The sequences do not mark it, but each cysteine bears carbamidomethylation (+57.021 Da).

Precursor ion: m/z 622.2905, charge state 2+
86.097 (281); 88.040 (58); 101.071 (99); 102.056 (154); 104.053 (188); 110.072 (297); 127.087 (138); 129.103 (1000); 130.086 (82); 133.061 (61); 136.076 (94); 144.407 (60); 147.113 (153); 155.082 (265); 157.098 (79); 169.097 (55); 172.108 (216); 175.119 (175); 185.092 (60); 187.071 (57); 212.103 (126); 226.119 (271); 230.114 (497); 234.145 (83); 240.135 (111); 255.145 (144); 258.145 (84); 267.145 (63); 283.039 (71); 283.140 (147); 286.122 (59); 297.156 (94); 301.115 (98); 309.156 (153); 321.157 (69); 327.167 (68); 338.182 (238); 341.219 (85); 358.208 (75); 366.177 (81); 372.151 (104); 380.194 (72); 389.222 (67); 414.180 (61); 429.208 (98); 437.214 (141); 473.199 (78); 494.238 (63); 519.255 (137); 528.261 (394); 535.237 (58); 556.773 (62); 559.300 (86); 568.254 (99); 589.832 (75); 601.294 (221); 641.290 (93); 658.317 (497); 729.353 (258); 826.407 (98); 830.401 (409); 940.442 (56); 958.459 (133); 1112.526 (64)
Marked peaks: y_1 at 133.061, y_2 at 230.114, y_3 at 358.208, y_6 at 601.294, y_7 at 658.317, y_8 at 729.353, y_9 at 830.401, y_11 at 958.459, y_12^2+ at 528.261, y_13 at 1112.526, y_13^2+ at 556.773, b_3 at 286.122, b_5 at 414.180, y_2-18 at 212.103, y_7-17 at 641.290, y_11-18 at 940.442, y_12-18^2+ at 519.255, b_7-18 at 568.254, internal PGA at 226.119, internal GPGA at 283.140, internal GGGE at 301.115, internal PGAT at 327.167, imm(E) at 102.056, imm(M) at 104.053
Rank 1: MGPGATAGGGEKPN (near certain)
Modified residues: none
Monoisotopic mass: 1242.5663 Da
Bond coverage: 10 of 13
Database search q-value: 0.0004
Source protein: RAB1A, member RAS oncogene family b (LOC115596778, A0A671UK56)
Taxon: Sparus aurata
Neutral mass: 1242.566 Da
Peptide ends: one end was not made by the enzyme

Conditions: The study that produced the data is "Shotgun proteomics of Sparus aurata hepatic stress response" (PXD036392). The biological source of the sample is Sparus aurata. Recorded for this sample: material: liver; trial: net handling; time: 45 days. The digesting enzyme was trypsin. Measured on Q Exactive.